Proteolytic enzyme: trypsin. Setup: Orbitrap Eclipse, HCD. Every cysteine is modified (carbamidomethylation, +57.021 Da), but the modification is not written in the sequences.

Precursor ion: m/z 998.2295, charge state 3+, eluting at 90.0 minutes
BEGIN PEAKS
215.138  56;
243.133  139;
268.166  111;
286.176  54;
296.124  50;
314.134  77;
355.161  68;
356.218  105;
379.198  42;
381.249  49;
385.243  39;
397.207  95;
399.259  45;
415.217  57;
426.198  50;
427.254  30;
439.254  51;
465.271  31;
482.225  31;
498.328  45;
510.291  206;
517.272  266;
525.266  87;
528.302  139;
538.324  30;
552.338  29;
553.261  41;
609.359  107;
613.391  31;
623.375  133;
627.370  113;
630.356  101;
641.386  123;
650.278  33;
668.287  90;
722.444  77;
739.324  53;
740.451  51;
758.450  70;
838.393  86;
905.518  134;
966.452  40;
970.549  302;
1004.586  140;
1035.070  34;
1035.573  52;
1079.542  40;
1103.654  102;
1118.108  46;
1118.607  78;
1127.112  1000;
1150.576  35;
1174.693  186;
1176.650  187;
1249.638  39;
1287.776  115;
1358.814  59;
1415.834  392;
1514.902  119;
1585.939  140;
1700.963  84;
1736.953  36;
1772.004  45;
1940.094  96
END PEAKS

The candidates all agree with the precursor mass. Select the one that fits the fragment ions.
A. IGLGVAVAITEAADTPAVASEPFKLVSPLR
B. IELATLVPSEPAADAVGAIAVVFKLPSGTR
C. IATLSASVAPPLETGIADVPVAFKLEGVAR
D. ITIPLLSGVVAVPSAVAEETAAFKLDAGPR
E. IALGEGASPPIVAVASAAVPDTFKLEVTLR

B.

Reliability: 0.99
Fragment assignments:
1127.112 y23 2+
1415.834 y14
970.549 y20 2+
517.272 y5
510.291 b5-H2O
1176.650 y24 2+
1174.693 y11
1004.586 y9
1585.939 y16
243.133 b2
528.302 b5
905.518 y8
623.375 b6-H2O
641.386 b6
1514.902 y15
1287.776 y12
268.166 int LAT-H2O
356.218 b3
1103.654 y10
630.356 y6
1940.094 y20
525.266 int PAADAV
1700.963 y17
1118.607 y23-NH3 2+
314.134 int PSE
722.444 b7-H2O
758.450 y7
355.161 int PAAD
1358.814 y13
415.217 int ELAT
215.138 a2
286.176 int LAT
1035.573 b10-H2O
740.451 b7
426.198 int PAADA
296.124 int PSE-H2O
1118.108 y23-H2O 2+
1772.004 y18
399.259 a4
553.261 int PSEPAA
385.243 int ATLV
1035.070 y21 2+
482.225 int PSEPA
613.391 a6
427.254 b4